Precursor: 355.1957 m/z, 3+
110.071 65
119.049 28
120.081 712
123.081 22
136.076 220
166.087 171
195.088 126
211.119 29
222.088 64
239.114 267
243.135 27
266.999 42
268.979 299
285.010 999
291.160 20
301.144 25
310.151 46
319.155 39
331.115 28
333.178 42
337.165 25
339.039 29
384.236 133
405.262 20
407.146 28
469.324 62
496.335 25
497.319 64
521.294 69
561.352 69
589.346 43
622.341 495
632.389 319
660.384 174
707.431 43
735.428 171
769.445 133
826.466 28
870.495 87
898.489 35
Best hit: THAGVRLYF, confident, 99%
Modified residues: none | Theoretical neutral mass: 1062.5611 Da | Precursor mass error: +3.9 ppm | Bond coverage: 5 of 8 | Species: Homo sapiens
Peak assignments: 166.09 y1 +F | 239.11 b2 +TH | 310.15 b3 +A | 622.34 b6 +GVR | 735.43 b7 +L | 898.49 b8 +Y | 291.16 y4-NH3 2+ | 211.12 a2 | 707.43 a7 | 870.50 a8 | 384.24 internal AGVR | 110.07 imm H | 120.08 imm F | 136.08 imm Y

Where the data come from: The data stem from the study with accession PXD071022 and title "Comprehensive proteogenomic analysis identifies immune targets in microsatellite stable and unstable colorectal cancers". Source organism: Homo sapiens. Digestion enzyme: none used. The instrument used was Orbitrap Ascend.